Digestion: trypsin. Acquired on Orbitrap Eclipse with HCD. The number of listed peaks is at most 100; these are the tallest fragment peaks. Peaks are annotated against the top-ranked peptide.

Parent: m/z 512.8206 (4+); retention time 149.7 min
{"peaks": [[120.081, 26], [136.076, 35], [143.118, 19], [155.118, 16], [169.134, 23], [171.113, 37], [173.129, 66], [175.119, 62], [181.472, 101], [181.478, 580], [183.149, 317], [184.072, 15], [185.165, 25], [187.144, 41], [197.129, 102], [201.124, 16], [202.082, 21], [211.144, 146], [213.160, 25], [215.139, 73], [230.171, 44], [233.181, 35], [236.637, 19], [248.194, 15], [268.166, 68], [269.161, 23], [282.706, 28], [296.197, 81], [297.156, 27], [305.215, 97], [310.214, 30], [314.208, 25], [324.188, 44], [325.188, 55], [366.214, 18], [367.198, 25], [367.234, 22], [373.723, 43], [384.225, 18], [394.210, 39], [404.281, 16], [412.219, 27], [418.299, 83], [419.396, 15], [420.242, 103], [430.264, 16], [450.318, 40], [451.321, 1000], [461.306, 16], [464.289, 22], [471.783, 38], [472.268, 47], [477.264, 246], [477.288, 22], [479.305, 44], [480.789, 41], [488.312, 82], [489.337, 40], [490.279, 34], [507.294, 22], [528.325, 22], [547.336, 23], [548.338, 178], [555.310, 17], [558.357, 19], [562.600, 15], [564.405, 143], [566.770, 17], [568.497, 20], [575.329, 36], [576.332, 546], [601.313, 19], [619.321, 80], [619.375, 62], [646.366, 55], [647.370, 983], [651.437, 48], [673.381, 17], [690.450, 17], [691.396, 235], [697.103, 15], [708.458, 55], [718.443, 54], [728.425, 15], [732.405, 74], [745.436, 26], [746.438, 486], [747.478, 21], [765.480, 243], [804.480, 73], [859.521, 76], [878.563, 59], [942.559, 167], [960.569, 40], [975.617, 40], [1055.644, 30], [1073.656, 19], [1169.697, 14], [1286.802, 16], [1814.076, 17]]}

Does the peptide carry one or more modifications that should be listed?
Yes. On the peptide: a TMTpro tag on the N-terminus and a TMTpro tag on K15.

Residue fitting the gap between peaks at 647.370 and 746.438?
Observed 99.068, residue mass 99.068, matched to valine (V).

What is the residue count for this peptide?
Number of residues: 15.

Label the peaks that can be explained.
451.32 → y1 +K[TMTpro]
564.41 → y2 +I
282.71 → y2^2
651.44 → y3 +S
708.46 → y4 +G
765.48 → y5 +G
878.56 → y6 +L
975.62 → y7 +P
488.31 → y7^2
420.24 → b1 +[TMTpro]-D
477.26 → b2 +G
576.33 → b3 +V
647.37 → b4 +A
746.44 → b5 +V
859.52 → b6 +I
960.57 → b7 +T
1073.66 → b8 +L
690.45 → y4-18
479.31 → y7-18^2
728.43 → b5-18
942.56 → b7-18
1055.64 → b8-18
548.34 → a3
619.38 → a4
718.44 → a5
143.12 → internal VA-28
171.11 → internal VA
173.13 → internal SI-28
183.15 → internal LP-28
184.07 → internal GGS-18
185.17 → internal VI-28
187.14 → internal IT-28
197.13 → internal IT-18
201.12 → internal SI
202.08 → internal GGS
211.14 → internal LP
213.16 → internal VI
215.14 → internal IT
268.17 → internal PLG
296.20 → internal VIT-18
314.21 → internal VIT
325.19 → internal PLGG
412.22 → internal PLGGS
305.22 → whole tag

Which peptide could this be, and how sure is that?
[TMTpro]-DGVAVITLPLGGSIK[TMTpro]
Confidence: 99%
Alternatives: none in contention